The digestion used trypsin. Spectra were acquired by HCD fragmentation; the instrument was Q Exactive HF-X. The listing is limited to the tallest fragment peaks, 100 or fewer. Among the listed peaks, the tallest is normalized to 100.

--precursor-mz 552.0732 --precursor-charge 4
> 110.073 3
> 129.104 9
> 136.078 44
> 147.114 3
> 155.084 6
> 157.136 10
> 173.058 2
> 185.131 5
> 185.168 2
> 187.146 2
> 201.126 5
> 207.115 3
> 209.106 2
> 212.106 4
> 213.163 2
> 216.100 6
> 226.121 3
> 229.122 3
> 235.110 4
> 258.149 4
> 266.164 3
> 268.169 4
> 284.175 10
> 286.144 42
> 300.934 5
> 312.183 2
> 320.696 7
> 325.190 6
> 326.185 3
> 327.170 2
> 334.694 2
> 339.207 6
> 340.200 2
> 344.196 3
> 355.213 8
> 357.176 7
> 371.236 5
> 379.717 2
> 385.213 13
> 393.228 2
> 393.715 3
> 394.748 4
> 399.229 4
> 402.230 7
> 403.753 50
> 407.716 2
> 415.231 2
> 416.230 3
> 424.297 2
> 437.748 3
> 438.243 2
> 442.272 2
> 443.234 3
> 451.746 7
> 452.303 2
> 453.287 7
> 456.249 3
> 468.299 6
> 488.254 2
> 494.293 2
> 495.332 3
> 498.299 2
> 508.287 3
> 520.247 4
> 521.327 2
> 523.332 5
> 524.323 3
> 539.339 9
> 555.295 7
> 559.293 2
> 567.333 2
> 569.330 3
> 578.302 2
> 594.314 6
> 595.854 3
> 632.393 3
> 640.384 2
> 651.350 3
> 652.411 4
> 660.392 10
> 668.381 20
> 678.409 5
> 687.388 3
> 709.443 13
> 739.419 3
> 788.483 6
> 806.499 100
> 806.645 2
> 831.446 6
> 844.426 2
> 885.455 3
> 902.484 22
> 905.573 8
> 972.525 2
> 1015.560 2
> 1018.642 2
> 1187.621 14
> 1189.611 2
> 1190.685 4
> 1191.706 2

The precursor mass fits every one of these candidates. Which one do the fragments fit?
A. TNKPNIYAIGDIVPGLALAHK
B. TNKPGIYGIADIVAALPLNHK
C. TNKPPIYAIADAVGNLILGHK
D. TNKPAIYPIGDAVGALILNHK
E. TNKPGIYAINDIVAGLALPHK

The answer is TNKPNIYAIGDIVPGLALAHK, option A.

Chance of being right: 99%
Peak identities: 110.073: H immonium | 129.104: y(1)-H2O | 136.078: Y immonium | 147.114: y(1) | 155.084: PG internal | 157.136: AI-CO internal | 173.058: GD internal | 185.131: AI internal | 185.168: IV-CO internal | 201.126: DI-CO internal | 207.115: YA-CO internal | 209.106: AH internal | 212.106: PN internal | 213.163: IV internal | 216.100: b(2) | 229.122: DI internal | 235.110: YA internal | 266.164: y(2)-H2O | 268.169: PGL internal | 284.175: y(2) | 286.144: IGD internal | 325.190: PNI internal | 326.185: b(3)-H2O | 327.170: b(3)-NH3 | 334.694: b(6)++ | 339.207: PGLA internal | 340.200: NKP internal | 344.196: b(3) | 355.213: y(3) | 385.213: GDIV internal | 393.228: ALAH internal | 399.229: IGDI internal | 403.753: y(8)++ | 407.716: b(7)-NH3++ | 416.230: b(7)++ | 443.234: b(8)-NH3++ | 451.746: b(8)++ | 453.287: y(9)++ | 468.299: y(4) | 488.254: PNIY internal | 498.299: y(19)++++ | 508.287: b(9)++ | 523.332: PGLALA internal | 539.339: y(5) | 555.295: b(5) | 559.293: PNIYA internal | 594.314: b(11)++ | 595.854: y(12)++ | 640.384: a(6) | 651.350: b(6)-NH3 | 668.381: b(6) | 709.443: y(7) | 806.499: y(8) | 831.446: b(7) | 885.455: b(8)-NH3 | 902.484: b(8) | 905.573: y(9) | 1015.560: b(9) | 1187.621: b(11)